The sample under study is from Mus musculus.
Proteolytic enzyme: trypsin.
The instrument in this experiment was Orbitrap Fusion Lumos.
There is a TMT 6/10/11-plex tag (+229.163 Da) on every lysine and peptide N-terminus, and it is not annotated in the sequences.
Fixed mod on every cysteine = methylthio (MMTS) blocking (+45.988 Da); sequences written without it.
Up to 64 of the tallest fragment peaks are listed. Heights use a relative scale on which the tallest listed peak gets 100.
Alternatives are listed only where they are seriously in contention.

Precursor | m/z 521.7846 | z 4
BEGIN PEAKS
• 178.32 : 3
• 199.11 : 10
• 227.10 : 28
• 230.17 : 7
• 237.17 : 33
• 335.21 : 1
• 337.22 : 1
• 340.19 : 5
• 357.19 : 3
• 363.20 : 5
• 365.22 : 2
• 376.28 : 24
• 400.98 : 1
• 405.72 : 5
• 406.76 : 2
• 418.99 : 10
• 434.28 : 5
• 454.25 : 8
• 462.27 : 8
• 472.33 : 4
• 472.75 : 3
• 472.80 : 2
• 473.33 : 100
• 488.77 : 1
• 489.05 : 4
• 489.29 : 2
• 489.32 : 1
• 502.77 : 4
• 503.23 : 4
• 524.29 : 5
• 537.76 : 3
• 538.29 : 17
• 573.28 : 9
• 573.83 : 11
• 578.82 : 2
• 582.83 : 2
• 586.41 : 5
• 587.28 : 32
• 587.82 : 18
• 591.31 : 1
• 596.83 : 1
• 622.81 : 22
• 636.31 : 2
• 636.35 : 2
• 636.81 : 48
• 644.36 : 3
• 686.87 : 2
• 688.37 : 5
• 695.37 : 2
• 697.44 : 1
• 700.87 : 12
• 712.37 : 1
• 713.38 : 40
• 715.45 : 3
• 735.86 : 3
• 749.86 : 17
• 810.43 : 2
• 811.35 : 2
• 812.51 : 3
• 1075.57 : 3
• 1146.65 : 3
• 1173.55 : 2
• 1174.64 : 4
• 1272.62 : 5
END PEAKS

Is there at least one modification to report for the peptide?
The answer is yes: phosphorylation on S4.

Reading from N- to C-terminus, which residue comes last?
Lysine [K].

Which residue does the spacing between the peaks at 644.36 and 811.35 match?
The spacing comes out at 166.99. That corresponds to serine (S) with phosphorylation, residue mass 167.00.

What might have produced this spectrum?
REES(+79.97)PPPAVPEIPK (99%)

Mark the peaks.
  376.28 y1
  473.33 y2
  237.17 y2++
  586.41 y3
  715.45 y4
  812.51 y5
  406.76 y5++
  644.36 b3
  811.35 b4
  503.23 b6++
  1173.55 b8
  587.28 b8++
  1272.62 b9
  636.81 b9++
  749.86 b11++
  697.44 y4-H2O
  712.37 y11-NH3++
  713.38 b4-H3PO4
  357.19 b4-H3PO4++
  810.43 b5-H3PO4
  405.72 b5-H3PO4++
  454.25 b6-H3PO4++
  502.77 b7-H3PO4++
  1075.57 b8-H3PO4
  538.29 b8-H3PO4++
  1174.64 b9-H3PO4
  587.82 b9-H3PO4++
  636.35 b10-H3PO4++
  700.87 b11-H3PO4++
  199.11 int. PE-CO
  227.10 int. PE
  340.19 int. PEI
  363.20 int. PPPA
  365.22 int. PPAV
  462.27 int. PPPAV
  591.31 int. PPAVPE
  230.17 whole tag

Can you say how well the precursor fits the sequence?
The calculated m/z is 521.7853, so the error is -1.3 ppm.

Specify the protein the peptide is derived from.
Titin (Ttn, A2ASS6), residues 10278 to 10291.